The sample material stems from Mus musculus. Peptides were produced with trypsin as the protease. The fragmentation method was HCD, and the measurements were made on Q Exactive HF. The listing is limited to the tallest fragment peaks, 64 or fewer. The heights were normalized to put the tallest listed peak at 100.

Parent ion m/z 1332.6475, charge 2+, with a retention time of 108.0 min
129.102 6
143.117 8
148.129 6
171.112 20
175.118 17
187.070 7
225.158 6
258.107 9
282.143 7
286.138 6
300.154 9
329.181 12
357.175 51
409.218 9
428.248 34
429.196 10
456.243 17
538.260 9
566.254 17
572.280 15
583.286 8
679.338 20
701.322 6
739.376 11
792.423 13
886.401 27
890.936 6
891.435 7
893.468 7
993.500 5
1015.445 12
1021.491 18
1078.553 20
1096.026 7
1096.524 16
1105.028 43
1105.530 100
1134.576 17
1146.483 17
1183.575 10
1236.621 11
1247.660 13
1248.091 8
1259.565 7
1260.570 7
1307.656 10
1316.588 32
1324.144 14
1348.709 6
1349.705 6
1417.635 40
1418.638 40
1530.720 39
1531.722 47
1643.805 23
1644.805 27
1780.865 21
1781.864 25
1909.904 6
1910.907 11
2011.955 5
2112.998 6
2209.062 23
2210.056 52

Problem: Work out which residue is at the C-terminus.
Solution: R, arginine.

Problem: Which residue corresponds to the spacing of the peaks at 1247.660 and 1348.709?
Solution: gap=101.049; residue=threonine (T); residue mass=101.048

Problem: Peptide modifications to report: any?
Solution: Nope.

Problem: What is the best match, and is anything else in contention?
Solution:
1. VAEGVPTTEHLLTGLMEGQEYSFR (prob. 0.99)

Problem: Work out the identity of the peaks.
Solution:
- 175.118: y1
- 409.218: y3
- 572.280: y4
- 701.322: y5
- 886.401: y7
- 1015.445: y8
- 1146.483: y9
- 1259.565: y10
- 1316.588: y11
- 1417.635: y12
- 1530.720: y13
- 1643.805: y14
- 1780.865: y15
- 890.936: y15++
- 1909.904: y16
- 2209.062: y19
- 1105.028: y19++
- 171.112: b2
- 300.154: b3
- 357.175: b4
- 456.243: b5
- 1021.491: b10
- 1134.576: b11
- 1247.660: b12
- 1348.709: b13
- 1096.026: y19-H2O++
- 1096.524: y19-NH3++
- 282.143: b3-H2O
- 143.117: a2
- 329.181: a4
- 428.248: a5
- 993.500: a10
- 1324.144: precursor-NH3++
- 187.070: EG internal
- 258.107: QE internal
- 286.138: EGV internal
- 429.196: PTTE internal
- 566.254: PTTEH internal
- 679.338: PTTEHL internal
- 891.435: y15++ M+1
- 1105.530: y19++ M+1
- 1260.570: y10 M+1
- 1349.705: b13 M+1
- 1418.638: y12 M+1
- 1531.722: y13 M+1
- 1644.805: y14 M+1
- 1781.864: y15 M+1
- 1910.907: y16 M+1
- 2210.056: y19 M+1

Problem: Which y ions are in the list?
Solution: y1, y3, y4, y5, y7, y8, y9, y10, y11, y12, y13, y14, y15, y16 and y19.

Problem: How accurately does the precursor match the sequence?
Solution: Using the theoretical m/z of 1332.6523, one obtains an error of -3.6 ppm.